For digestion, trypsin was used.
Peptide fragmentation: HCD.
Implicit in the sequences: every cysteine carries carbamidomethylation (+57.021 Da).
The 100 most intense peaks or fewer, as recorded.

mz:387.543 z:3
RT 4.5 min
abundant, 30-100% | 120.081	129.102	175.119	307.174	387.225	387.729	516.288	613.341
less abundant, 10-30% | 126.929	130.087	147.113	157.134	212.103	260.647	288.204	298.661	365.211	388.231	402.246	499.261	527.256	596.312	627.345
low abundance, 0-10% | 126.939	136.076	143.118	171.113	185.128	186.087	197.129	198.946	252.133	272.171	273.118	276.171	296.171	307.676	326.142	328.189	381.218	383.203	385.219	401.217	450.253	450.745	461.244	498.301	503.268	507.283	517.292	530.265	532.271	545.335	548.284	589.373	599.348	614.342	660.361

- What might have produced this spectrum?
  FKQGSPNNIR - very high, 99%

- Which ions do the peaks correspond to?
  - y1+, 175.119
- y2+, 288.204
- y3+, 402.246
- y4+, 516.288
- y5+, 613.341
- y5++, 307.174
- y9++, 507.283
- b2+, 276.171
- b5+, 548.284
- y3-NH3+, 385.219
- y4-NH3+, 499.261
- y5-NH3+, 596.312
- y5-NH3++, 298.661
- int QG, 186.087
- int PN, 212.103
- int QGS, 273.118
- int KQGS, 401.217
- Imm-F, 120.081
- y5++ M+1, 307.676
- y4+ M+1, 517.292
- y5+ M+1, 614.342

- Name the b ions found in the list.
  b2 and b5.

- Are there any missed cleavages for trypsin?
  n = 1; after K2.

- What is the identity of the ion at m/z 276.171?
  The signal at m/z 276.171 corresponds to b2+, namely the first 2 residues (FK), charge 1+.